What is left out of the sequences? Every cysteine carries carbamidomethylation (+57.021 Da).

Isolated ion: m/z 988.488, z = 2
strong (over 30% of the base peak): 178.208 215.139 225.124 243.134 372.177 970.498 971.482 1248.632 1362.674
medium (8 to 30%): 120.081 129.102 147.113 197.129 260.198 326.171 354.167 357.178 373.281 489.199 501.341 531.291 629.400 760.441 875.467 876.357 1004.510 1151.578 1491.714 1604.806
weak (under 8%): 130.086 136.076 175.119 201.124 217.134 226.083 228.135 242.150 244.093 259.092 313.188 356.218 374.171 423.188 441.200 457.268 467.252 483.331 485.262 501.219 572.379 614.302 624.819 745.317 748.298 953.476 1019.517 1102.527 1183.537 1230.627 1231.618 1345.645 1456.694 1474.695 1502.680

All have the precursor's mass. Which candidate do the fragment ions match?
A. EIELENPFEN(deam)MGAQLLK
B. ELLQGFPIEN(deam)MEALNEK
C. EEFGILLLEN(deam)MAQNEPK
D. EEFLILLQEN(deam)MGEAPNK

Candidate A. Totals of matched b and y ions: 19 for A, 3 for B, 2 for C and 3 for D.

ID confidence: 99%
Peak annotations:
120.08: imm F
129.10: y1-H2O
130.09: y1-NH3
147.11: y1
215.14: a2
225.12: b2-H2O
226.08: internal-EN-H2O
242.15: internal-QL
243.13: b2
244.09: internal-EN
260.20: y2
313.19: internal-AQL
354.17: b3-H2O
356.22: internal-IEL
357.18: internal-LEN
372.18: b3
373.28: y3
374.17: internal-PFE
457.27: a4
467.25: b4-H2O
483.33: y4-H2O
485.26: b4
489.20: internal-PFEN(deam)
501.34: y4
572.38: y5
614.30: b5
624.82: y11(2+)
629.40: y6
760.44: y7
875.47: y8
1004.51: y9
1151.58: y10
1230.63: y11-H2O
1248.63: y11
1345.65: y12-NH3
1362.67: y12
1474.70: y13-NH3
1491.71: y13
1604.81: y14